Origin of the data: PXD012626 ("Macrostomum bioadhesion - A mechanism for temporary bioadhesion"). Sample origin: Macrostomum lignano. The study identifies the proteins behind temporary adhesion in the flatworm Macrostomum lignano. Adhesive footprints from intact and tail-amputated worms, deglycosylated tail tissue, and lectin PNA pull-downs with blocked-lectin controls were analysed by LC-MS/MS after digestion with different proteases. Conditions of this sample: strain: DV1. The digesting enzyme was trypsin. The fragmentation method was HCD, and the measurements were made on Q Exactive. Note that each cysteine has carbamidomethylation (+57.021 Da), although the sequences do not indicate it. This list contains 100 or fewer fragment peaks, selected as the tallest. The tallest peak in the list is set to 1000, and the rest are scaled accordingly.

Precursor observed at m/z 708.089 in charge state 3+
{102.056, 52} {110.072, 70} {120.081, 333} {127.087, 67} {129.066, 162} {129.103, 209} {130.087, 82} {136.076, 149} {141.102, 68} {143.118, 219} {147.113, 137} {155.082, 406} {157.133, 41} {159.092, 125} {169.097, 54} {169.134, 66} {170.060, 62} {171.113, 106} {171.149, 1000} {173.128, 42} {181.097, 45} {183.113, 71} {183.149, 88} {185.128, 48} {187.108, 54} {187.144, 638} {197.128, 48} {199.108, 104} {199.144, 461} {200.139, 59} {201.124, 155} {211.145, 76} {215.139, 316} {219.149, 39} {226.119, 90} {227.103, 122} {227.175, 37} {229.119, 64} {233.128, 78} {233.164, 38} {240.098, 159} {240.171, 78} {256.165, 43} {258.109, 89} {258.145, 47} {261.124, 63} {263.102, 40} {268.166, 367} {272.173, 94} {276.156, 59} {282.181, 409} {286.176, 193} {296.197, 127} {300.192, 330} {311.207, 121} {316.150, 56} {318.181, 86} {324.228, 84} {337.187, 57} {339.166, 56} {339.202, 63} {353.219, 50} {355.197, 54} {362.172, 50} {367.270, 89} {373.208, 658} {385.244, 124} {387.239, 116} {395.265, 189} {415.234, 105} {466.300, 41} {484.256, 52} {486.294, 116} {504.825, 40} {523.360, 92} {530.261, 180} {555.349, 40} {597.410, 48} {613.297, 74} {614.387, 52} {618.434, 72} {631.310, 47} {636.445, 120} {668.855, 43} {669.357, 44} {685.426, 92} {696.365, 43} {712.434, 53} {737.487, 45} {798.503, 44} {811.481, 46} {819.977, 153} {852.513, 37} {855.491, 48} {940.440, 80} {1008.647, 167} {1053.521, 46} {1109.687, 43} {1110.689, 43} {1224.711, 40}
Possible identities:
1. VVTIAPGLFDTPLLAKLPEK | 99%
Modifications: none | Elemental formula: C101H168N22O27 | Calculated mass: 2121.2449 Da | Backbone bonds with an ion: 14 of 19 | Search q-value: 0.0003 | Order not shown by the fragments: P6-F9, P12-L13
Ion assignments:
102.056	imm E
120.081	imm F
129.103	y1-18
130.087	y1-17
147.113	y1
171.149	a2
187.108	y3^2
199.144	b2
226.119	internal APG
258.145	y2-18
268.166	internal PGL
276.156	y2
282.181	b3-18
286.176	internal TIA
300.192	b3
318.181	internal GLF
324.228	internal PLL
339.202	internal IAPG
355.197	y3-18
373.208	y3
385.244	internal VTIA
395.265	b4-18
415.234	internal PGLF
466.300	b5-18
486.294	y4
504.825	y9^2
523.360	internal PLLAK
530.261	internal PGLFD
555.349	y10^2
614.387	y5
631.310	internal PGLFDT
636.445	internal PLLAKL
685.426	y6
798.503	y7
819.977	y15^2
855.491	y16^2
1008.647	y9
1109.687	y10
1110.689	y10 M+1
1224.711	y11